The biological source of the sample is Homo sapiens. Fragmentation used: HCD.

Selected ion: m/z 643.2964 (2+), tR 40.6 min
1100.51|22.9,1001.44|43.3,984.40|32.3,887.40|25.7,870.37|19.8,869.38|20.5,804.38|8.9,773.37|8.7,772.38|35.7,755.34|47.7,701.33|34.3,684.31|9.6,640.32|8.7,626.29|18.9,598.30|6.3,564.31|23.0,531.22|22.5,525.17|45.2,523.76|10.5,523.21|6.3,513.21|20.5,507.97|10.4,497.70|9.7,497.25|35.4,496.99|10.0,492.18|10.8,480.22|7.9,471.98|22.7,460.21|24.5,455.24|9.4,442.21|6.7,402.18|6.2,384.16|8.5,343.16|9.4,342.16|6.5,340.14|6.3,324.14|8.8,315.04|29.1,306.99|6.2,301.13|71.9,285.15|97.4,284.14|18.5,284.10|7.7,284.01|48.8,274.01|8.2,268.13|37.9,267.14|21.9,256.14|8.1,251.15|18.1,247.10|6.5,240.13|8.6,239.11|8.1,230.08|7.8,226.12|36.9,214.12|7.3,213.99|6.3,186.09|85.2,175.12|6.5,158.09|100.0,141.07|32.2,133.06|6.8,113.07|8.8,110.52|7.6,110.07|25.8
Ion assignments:
133.06 y1 +N
247.10 y2 +N
497.25 y4 +HL
701.33 y6 +GF
772.38 y7 +A
887.40 y8 +D
1001.44 y9 +N
1100.51 y10 +V
186.09 b2 +NA
285.15 b3 +V
230.08 y2-NH3
343.16 y3-NH3
480.22 y4-NH3
684.31 y6-NH3
755.34 y7-NH3
869.38 y8-H2O
870.37 y8-NH3
984.40 y9-NH3
267.14 b3-H2O
268.13 b3-NH3
158.09 a2
214.12 internal VN
251.15 internal HL
342.16 internal GFH
455.24 internal GFHL
110.07 imm(H)
Peptide: NAVNDAGFHLNN
Confidence: high
Modifications: none | Mass error: -5.0 ppm | Matched intensity: 56% | Bonds covered: 8 of 11 | Protein match: Calpain-3 (CAPN3, P20807) | Location: 749-760 | Taxon: Homo sapiens | Measured neutral mass: 1284.578 Da